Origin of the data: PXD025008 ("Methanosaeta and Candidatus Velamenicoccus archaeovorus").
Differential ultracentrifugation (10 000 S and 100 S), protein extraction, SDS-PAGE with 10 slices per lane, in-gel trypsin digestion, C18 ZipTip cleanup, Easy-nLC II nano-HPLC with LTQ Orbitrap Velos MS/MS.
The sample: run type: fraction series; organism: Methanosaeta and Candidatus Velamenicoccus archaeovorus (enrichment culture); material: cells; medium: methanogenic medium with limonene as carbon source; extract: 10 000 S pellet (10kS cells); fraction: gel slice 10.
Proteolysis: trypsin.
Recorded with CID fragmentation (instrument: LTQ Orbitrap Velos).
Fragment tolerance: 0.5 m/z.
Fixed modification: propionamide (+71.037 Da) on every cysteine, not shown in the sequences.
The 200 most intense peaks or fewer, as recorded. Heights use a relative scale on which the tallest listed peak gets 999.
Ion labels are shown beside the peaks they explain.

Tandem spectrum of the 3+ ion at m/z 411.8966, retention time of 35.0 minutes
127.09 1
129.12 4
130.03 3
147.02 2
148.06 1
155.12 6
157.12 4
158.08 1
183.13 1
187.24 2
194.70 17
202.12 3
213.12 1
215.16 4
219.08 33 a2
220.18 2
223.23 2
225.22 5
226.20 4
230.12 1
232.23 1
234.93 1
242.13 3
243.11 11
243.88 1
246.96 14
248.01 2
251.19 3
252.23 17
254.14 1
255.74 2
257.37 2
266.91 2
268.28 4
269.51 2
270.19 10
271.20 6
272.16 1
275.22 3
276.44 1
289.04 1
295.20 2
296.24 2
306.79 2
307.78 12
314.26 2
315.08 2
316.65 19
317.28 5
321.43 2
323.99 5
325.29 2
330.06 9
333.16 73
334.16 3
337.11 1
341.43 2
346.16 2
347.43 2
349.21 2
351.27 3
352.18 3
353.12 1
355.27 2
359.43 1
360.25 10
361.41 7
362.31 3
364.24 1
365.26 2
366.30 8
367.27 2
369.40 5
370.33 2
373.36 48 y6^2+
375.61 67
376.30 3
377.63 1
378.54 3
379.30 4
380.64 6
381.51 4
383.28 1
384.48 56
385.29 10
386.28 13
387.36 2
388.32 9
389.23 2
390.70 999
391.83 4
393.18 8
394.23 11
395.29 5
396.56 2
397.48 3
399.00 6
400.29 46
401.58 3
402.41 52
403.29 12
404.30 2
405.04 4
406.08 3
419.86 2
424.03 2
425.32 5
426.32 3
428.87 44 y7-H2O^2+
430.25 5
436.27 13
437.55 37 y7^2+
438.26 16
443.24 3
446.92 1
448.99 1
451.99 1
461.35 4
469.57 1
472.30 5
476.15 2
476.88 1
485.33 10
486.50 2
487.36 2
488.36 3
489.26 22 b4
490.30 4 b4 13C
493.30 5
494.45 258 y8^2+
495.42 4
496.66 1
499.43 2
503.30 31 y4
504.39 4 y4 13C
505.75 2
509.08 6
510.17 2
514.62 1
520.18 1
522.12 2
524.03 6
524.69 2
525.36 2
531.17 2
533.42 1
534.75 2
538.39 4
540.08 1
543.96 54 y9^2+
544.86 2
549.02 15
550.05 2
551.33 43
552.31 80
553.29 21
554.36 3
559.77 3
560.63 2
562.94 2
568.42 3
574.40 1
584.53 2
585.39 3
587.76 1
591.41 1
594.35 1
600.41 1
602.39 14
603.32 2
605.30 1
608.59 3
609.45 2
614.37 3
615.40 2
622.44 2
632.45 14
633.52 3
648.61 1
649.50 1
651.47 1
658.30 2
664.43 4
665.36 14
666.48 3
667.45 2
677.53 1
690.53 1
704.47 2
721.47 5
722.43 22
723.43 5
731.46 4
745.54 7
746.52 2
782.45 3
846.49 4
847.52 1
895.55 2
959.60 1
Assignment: M[Oxidation]VLEIEDIKK (almost certain, 99%)
Molecular formula: C54H96N12O18S
Calculated monoisotopic mass: 1232.6686 Da
Mass error: -0.5 ppm
Share of listed intensity explained: 20%
Cleavages seen: 5 of 9
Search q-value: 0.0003